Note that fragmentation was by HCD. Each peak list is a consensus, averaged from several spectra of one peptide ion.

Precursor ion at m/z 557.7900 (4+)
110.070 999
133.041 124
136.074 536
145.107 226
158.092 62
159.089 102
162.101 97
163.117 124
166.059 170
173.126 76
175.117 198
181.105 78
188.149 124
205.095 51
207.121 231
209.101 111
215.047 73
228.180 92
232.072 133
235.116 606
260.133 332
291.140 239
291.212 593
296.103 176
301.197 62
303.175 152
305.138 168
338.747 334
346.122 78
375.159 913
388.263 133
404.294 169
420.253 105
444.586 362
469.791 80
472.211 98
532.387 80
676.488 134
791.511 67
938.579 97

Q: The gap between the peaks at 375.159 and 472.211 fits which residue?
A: gap=97.052; residue=proline (P); residue mass=97.053

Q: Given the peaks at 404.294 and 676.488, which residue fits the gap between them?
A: The difference is 272.194, which corresponds to lysine (K) with an iTRAQ 4-plex tag, residue mass 272.197.

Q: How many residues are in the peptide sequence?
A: It has 15 residues.

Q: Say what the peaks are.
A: immonium H 110.070 | immonium C(cam) 133.041 | immonium Y 136.074 | tag ion 145.107 | int(HA-CO) 181.105 | int(PH-CO) 207.121 | int(HA) 209.101 | int(AC(+57.02)) 232.072 | int(PH) 235.116 | b1+ 260.133 | y1+ 291.212 | b4++ 305.138 | y3++ 338.747 | b2+ 375.159 | y2+ 404.294 | y5++ 469.791 | b3+ 472.211 | y3+ 676.488 | y4+ 791.511 | y5+ 938.579

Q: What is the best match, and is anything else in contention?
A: (+144.10)-DDPHAC(+57.02)YSTVFDK(+144.10)LK(+144.10), probability 0.99

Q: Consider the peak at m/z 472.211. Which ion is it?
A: The peak at m/z 472.211 is b3+: the first 3 residues (DDP), charge 1+.

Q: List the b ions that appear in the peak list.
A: b1, b2, b3 and b4.

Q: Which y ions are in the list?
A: y1, y2, y3, y4 and y5.